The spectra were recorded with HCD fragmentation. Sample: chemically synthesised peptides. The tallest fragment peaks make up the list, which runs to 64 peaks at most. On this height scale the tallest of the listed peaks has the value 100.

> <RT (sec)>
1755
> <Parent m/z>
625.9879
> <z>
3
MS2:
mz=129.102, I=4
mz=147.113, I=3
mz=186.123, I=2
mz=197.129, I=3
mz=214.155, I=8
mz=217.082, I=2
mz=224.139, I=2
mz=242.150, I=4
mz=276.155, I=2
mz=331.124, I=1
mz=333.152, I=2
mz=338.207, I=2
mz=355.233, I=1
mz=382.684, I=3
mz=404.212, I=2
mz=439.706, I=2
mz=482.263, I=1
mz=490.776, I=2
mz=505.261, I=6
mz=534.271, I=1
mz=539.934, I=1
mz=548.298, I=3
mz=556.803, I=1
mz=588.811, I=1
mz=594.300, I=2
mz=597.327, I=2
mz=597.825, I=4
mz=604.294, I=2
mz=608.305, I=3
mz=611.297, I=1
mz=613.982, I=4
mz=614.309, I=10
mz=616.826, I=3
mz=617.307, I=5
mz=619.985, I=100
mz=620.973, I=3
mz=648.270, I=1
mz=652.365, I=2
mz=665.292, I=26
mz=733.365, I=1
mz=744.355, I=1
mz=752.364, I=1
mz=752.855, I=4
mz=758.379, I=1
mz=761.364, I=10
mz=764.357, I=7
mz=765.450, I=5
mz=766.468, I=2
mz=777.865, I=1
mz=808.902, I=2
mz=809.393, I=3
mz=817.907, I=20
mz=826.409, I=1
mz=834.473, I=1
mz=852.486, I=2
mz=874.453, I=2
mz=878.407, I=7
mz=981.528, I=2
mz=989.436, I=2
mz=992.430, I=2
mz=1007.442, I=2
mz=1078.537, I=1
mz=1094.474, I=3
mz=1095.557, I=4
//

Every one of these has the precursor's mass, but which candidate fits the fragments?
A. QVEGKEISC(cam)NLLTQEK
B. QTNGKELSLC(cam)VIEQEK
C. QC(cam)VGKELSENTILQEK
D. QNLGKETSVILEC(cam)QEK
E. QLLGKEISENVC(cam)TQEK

QLLGKEISENVC(cam)TQEK, option E.

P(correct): 0.99
Annotated peaks: 129.102 [y1-H2O+] | 147.113 [y1+] | 186.123 [GK internal] | 214.155 [a2+] | 217.082 [SE internal] | 224.139 [b2-H2O+] | 242.150 [b2+] | 276.155 [y2+] | 331.124 [SEN internal] | 333.152 [y5++] | 338.207 [b3-NH3+] | 355.233 [b3+] | 382.684 [y6++] | 404.212 [y3+] | 439.706 [y7++] | 490.776 [b9-H2O++] | 505.261 [y4+] | 548.298 [b10-NH3++] | 556.803 [b10++] | 597.327 [b11-H2O++] | 597.825 [b11-NH3++] | 604.294 [y10++] | 619.985 [p-H2O+++] | 648.270 [y5-NH3+] | 652.365 [b6-NH3+] | 665.292 [y5+] | 752.364 [y13-H2O++] | 752.855 [y13-NH3++] | 761.364 [y13++] | 764.357 [y6+] | 765.450 [b7-NH3+] | 808.902 [y14-H2O++] | 809.393 [y14-NH3++] | 817.907 [y14++] | 852.486 [b8-NH3+] | 874.453 [y15++] | 878.407 [y7+] | 981.528 [b9-NH3+] | 989.436 [y8-H2O+] | 1007.442 [y8+] | 1094.474 [y9+] | 1095.557 [b10-NH3+]